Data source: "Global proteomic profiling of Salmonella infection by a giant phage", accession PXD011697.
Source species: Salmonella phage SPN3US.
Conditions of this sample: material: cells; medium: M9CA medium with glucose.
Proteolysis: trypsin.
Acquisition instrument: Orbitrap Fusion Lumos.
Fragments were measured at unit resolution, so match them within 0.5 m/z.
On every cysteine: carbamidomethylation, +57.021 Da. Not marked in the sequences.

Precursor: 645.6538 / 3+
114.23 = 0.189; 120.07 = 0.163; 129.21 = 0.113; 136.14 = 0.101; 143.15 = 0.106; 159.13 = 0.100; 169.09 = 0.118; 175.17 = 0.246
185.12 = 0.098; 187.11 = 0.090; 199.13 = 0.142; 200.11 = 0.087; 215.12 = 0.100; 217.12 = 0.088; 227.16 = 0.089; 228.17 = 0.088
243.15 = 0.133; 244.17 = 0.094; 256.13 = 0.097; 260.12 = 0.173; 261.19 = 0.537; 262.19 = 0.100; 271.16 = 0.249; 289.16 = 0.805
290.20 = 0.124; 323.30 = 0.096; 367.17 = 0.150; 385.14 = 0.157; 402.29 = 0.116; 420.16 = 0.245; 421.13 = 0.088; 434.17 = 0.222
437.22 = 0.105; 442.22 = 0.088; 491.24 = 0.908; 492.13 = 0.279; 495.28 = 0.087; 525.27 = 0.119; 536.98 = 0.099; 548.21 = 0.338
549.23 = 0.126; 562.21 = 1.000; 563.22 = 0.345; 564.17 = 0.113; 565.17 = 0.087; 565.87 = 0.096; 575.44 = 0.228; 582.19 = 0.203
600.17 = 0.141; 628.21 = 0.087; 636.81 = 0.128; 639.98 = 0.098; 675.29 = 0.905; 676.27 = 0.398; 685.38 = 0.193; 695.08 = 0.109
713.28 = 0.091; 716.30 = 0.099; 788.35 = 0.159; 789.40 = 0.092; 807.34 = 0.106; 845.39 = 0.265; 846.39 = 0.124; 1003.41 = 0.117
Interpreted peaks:
mz,ion
120.07,F immonium
175.17,y1
261.19,a2
289.16,b2
420.16,b3
421.13,b3 M+1
434.17,y4
491.24,y5
492.13,y5 M+1
495.28,b9++
548.21,b4
549.23,b4 M+1
562.21,y6
563.22,y6 M+1
628.21,b5-NH3
675.29,y7
676.27,y7 M+1
716.30,b6
788.35,y8
789.40,y8 M+1
845.39,y9
846.39,y9 M+1
1003.41,y11
Proposed peptide: (ac)-VFMQPASEGTGIIAGGAMR (prob. 85%)
Mods: acetylation on the N-terminus; Chemical formula: C83H135N23O26S2; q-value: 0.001